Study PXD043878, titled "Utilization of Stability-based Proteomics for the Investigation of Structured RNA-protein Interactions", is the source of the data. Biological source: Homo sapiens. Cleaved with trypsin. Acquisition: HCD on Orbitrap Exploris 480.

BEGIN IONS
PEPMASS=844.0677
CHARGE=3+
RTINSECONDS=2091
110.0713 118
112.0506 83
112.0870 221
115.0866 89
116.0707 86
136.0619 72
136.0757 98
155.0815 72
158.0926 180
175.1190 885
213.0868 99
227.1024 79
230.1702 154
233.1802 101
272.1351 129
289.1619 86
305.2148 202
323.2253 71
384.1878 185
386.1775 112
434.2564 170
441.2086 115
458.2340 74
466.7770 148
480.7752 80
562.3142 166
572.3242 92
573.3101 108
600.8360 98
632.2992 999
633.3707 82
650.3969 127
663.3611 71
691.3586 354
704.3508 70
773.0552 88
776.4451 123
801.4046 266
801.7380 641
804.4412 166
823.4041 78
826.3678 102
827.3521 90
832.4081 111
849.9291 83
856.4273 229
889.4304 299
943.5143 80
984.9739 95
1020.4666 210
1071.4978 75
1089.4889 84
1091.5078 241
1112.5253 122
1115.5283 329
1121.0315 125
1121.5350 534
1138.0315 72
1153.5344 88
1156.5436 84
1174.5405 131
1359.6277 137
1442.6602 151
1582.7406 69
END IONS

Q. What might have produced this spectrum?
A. [TMTpro]-EQEIRM[Oxidation]GQM[Oxidation]AMGGAMGINNR
Confidence in the match: confident, 98%

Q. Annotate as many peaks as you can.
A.
| m/z | ion |
|---|---|
| 112.0870 | Imm-R-NH3 |
| 158.0926 | y1-NH3 |
| 175.1190 | y1 |
| 272.1351 | y2-NH3 |
| 289.1619 | y2 |
| 305.2148 | intact tag |
| 386.1775 | y3-NH3 |
| 434.2564 | b1 |
| 480.7752 | b5^2+ |
| 562.3142 | b2 |
| 573.3101 | y5 |
| 663.3611 | a3 |
| 691.3586 | b3 |
| 704.3508 | y6 |
| 776.4451 | a4 |
| 804.4412 | b4 |
| 832.4081 | y8 |
| 889.4304 | y9 |
| 943.5143 | b5-NH3 |
| 1020.4666 | y10 |
| 1091.5078 | y11 |
| 1112.5253 | b18-H2O^2+ |
| 1174.5405 | y12-CH4SO |
| 1359.6277 | y14-CH4SO |

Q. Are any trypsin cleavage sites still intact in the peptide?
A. 1, after R5.